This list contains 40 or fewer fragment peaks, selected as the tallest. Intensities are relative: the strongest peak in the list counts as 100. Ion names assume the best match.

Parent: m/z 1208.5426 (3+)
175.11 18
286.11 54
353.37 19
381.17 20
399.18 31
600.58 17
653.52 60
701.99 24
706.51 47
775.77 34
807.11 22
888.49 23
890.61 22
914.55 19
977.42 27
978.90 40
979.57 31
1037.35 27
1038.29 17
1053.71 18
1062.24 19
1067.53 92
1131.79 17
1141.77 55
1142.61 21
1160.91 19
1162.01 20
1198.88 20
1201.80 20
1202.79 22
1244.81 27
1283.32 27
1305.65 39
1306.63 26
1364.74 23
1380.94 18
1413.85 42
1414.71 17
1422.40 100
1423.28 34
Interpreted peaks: 775.77 -> y15²⁺; 1162.01 -> y21²⁺; 1283.32 -> y24²⁺ +GGE; 286.11 -> b3 +EGV; 399.18 -> b4 +L; 381.17 -> b4-H2O; 1037.35 -> y10 or b19²⁺; 1202.79 -> parent-H2O³⁺
Proposed peptides: {"EGVLMSSPEEGGEEERDLEPFPN[Deamidated]GSATESLNMGK": "speculative", "EGVLMSSPEEGGEEERDLEPFPNGSATESLNMGK at M+1": "speculative", "EGVLMSSPEEGGEEERDLEPFPNGSATESLN[Deamidated]MGK": "speculative"}
Observed mass: 3622.606 Da

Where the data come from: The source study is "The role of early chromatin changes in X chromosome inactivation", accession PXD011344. The analysed material came from Mus musculus. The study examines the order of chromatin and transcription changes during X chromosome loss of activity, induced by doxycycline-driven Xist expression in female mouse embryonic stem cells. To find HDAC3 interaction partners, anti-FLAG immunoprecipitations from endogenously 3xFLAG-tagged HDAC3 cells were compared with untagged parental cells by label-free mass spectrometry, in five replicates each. Experimental condition: strain: TX1072 female embryonic stem cell line or derived clone; material: embryonic stem cell nuclear extract; extract: anti-FLAG immunoprecipitation, on-bead digest. Proteins were cut into peptides with trypsin. Mass spectrometer Orbitrap Fusion, fragmentation HCD. Fragment masses are of low resolution, good to about 0.5 m/z.